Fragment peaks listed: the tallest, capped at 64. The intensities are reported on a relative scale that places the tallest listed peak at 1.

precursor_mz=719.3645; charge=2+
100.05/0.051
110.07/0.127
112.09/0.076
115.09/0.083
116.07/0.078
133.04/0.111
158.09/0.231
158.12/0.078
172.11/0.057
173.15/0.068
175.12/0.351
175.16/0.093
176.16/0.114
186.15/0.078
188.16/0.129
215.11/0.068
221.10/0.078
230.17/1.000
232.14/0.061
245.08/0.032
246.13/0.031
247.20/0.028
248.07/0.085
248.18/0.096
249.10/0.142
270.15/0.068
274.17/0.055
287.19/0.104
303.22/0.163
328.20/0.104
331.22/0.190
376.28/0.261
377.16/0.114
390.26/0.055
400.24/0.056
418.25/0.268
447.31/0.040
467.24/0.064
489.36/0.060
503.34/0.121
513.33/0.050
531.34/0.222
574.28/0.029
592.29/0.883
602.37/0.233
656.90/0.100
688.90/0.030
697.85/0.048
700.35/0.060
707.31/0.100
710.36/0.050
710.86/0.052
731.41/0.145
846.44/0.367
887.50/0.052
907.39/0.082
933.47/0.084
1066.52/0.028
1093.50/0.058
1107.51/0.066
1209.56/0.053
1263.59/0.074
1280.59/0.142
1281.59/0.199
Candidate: [TMT6plex]-TSLAEDSC[Carbamidomethyl]LGR
Match confidence: 99%
Not ruled out: -
PTMs: a TMT 6/10/11-plex tag on the N-terminus and carbamidomethylation on C8 | Formula: C55[13C]4H101N16[15N]O22S | Monoisotopic mass: 1436.7132 Da | Precursor error: +0.8 ppm | Share of listed intensity explained: 65% | From protein: Nuclear factor of activated T-cells, cytoplasmic 2 (Nfatc2, Q60591) | Location: 226-236 | Protein's organism: Mus musculus | Neutral mass: 1436.714 Da
Peak assignments:
112.09	imm. R-NH3
133.04	imm. C(cam)
158.09	y_1-NH3
175.12	y_1
215.11	y_2-NH3
230.17	tag ion
232.14	y_2
245.08	int ED
248.07	int SC[Carbamidomethyl]
303.22	a_1
328.20	y_3-NH3
331.22	b_1
390.26	a_2
400.24	b_2-H2O
418.25	b_2
503.34	a_3
513.33	b_3-H2O
531.34	b_3
574.28	y_5-H2O
592.29	y_5
602.37	b_4
707.31	y_6
710.36	precursor-H2O++
710.86	precursor-H2O++ isotope
731.41	b_5
846.44	b_6
907.39	y_8
933.47	b_7
1093.50	b_8
1107.51	y_10

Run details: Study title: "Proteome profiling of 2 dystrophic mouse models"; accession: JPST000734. Biological source: Mus musculus. Sample conditions: strain: C57BL/6 background; material: tibialis anterior muscle; health: mixed: healthy and Duchenne muscular dystrophy models; multiplexed genotypes: wild type, mdx, mdx52 (3 mice each); fraction: IEF fraction 36. enzyme=trypsin. MS/MS on Q Exactive, fragmentation by HCD.